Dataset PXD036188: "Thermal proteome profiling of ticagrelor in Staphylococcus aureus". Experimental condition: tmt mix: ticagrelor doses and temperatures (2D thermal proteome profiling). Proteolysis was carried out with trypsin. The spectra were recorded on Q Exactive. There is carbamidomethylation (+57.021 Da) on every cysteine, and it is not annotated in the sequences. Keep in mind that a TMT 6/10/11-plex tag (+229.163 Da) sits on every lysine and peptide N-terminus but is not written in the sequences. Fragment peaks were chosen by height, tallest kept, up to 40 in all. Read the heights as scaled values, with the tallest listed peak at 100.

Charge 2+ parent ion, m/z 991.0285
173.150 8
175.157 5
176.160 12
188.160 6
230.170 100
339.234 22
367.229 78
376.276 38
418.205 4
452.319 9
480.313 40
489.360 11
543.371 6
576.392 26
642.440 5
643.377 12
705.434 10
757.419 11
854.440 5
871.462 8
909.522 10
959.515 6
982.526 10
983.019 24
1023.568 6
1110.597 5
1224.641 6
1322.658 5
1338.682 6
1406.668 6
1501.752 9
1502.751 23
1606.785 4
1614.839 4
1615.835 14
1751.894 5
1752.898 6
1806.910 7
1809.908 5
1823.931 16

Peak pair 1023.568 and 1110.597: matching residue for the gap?
Gap 87.029: serine (S), residue mass 87.032.

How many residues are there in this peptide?
13 residues in total.

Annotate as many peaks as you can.
m/z 376.276: y1
m/z 489.360: y2
m/z 576.392: y3
m/z 705.434: y4
m/z 909.522: y6
m/z 1023.568: y7
m/z 1110.597: y8
m/z 1224.641: y9
m/z 1338.682: y10
m/z 1501.752: y11
m/z 1614.839: y12
m/z 367.229: b1
m/z 480.313: b2
m/z 643.377: b3
m/z 757.419: b4
m/z 871.462: b5
m/z 854.440: b5-NH3
m/z 339.234: a1
m/z 452.319: a2
m/z 982.526: p-NH3++
m/z 230.170: tag ion

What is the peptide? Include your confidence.
#1 HIYNNSNGFESLK (confidence 99%)

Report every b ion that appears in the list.
b1, b2, b3, b4 and b5.